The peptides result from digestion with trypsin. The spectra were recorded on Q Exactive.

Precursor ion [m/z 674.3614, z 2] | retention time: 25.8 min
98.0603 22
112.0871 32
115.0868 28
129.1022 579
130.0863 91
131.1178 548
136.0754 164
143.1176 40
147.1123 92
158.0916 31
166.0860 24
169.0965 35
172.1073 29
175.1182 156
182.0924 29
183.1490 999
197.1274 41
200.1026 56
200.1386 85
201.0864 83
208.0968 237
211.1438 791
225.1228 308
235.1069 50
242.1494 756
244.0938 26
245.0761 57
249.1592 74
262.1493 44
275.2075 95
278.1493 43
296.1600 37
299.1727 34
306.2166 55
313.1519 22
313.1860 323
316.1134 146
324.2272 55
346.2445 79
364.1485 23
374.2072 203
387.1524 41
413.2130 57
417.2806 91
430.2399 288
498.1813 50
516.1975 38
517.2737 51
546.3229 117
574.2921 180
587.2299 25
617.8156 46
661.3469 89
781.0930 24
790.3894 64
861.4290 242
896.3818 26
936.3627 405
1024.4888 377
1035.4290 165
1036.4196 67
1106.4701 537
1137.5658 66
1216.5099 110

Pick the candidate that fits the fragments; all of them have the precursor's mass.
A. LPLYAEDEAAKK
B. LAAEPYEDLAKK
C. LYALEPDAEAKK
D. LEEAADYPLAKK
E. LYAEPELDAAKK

LPLYAEDEAAKK, listed as A.

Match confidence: 99%
Annotated peaks: 129.1022: y1-H2O, 130.0863: y1-NH3, 136.0754: immonium Y, 147.1123: y1, 183.1490: a2, 211.1438: b2, 275.2075: y2, 306.2166: b3-H2O, 316.1134: int AED, 324.2272: b3, 346.2445: y3, 364.1485: int YAE, 374.2072: int PLY, 387.1524: int DEAA, 417.2806: y4, 546.3229: y5, 617.8156: y11++, 661.3469: y6, 790.3894: y7, 861.4290: y8, 1024.4888: y9, 1137.5658: y10